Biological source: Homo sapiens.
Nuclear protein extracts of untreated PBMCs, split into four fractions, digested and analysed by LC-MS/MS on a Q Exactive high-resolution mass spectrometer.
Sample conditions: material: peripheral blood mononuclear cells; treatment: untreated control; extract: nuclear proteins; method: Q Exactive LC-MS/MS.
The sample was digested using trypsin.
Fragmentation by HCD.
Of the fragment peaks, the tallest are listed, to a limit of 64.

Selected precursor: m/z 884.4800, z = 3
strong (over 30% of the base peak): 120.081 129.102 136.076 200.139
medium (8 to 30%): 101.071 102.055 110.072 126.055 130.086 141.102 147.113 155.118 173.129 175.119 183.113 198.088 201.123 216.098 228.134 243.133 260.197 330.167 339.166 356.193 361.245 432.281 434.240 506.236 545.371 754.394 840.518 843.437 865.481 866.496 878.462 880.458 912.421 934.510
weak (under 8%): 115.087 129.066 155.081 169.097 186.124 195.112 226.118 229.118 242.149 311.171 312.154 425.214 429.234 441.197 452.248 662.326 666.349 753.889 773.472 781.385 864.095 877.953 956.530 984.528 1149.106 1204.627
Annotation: 147.113 is y1 +K; 260.197 is y2 +L; 361.245 is y3 +T; 432.281 is y4 +A; 545.371 is y5 +I; 773.472 is y7 +EV; 934.510 is y17(2+); 228.134 is b2 +NI; 356.193 is b3 +Q; 129.102 is y1-H2O; 130.086 is y1-NH3; 339.166 is b3-NH3; 425.214 is b4-H2O; 200.139 is a2; 312.154 is SLE-H2O internal; 330.167 is SLE internal; 429.234 is SLEV internal; 101.071 is imm. Q; 102.055 is imm. E; 110.072 is imm. H
Possible peptides:
- NIQSLEVIGKGTHC[Carbamidomethyl]NQVEVIATLK - 0.90
Precursor error: +2.6 ppm
Cleavages seen: 9 of 23
Protein match: Platelet basic protein (PPBP, P02775)
Observed mass: 2650.418 Da
Order not shown by the fragments: N1-I2, S4-V7, I8-V17, E18-V19